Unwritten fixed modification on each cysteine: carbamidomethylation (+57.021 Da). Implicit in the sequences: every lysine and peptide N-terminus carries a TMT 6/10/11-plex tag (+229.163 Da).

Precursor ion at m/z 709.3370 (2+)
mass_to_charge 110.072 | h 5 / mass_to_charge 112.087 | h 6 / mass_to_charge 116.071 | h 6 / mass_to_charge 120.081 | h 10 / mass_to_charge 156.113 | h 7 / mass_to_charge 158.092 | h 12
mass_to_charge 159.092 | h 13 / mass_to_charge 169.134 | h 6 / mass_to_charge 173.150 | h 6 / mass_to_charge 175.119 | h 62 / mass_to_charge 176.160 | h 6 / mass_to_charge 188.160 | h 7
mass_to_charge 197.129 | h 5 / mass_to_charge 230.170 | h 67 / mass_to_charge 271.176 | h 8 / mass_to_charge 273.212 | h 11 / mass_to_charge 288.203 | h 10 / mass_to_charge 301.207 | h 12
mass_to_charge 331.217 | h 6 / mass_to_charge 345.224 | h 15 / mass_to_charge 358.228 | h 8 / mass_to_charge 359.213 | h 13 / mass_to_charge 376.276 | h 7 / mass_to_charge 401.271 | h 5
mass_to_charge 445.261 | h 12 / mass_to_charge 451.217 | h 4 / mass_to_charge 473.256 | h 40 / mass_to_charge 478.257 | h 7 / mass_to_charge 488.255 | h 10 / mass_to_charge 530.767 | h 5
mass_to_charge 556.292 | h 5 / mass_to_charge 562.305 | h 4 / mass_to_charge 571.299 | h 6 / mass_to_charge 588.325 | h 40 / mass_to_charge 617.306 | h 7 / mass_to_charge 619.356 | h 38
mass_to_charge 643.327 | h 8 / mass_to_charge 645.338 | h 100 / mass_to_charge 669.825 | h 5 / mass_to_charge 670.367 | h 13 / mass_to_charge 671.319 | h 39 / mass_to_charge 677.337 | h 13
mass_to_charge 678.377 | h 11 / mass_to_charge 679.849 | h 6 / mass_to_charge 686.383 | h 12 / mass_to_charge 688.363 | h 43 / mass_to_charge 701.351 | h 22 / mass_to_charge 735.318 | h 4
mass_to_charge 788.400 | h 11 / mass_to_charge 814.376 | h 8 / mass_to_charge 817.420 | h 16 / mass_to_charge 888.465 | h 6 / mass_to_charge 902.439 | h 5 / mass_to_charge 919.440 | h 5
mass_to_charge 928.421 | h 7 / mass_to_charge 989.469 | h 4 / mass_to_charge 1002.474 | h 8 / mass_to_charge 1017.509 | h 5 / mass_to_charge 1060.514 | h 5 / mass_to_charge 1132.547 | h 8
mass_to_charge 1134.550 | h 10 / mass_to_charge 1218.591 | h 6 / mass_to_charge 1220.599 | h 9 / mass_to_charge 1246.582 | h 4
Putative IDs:
- AGDM(+15.99)DFTM(+15.99)IR	99%
Theoretical neutral mass: 1416.6580 Da; Mass error: +1.0 ppm; Source protein: Scavenger receptor class A member 5 (Scara5, Q8K299); Position in protein: 381-390; Measured neutral mass: 1416.659 Da
Explained peaks:
m/z 175.119: y1
m/z 288.203: y2
m/z 301.207: b1
m/z 358.228: b2
m/z 473.256: b3
m/z 735.318: b5
m/z 158.092: y1-NH3
m/z 271.176: y2-NH3
m/z 619.356: y5-CH4SO
m/z 556.292: b4-CH4SO
m/z 671.319: b5-CH4SO
m/z 919.440: b7-CH4SO
m/z 273.212: a1
m/z 445.261: a3
m/z 677.337: parent-CH4SO++
m/z 112.087: imm. R-NH3
m/z 120.081: imm. F
m/z 230.170: whole tag

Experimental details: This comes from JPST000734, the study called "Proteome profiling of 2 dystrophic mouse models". The sample derives from Mus musculus. Sample conditions: strain: C57BL/6 background; material: tibialis anterior muscle; health: mixed: healthy and Duchenne muscular dystrophy models; time: 16 weeks of age; multiplexed genotypes: wild type, mdx, mdx52 (3 mice each); fraction: IEF fraction 21. Peptides were generated by digestion with trypsin. Instrument: Q Exactive, HCD.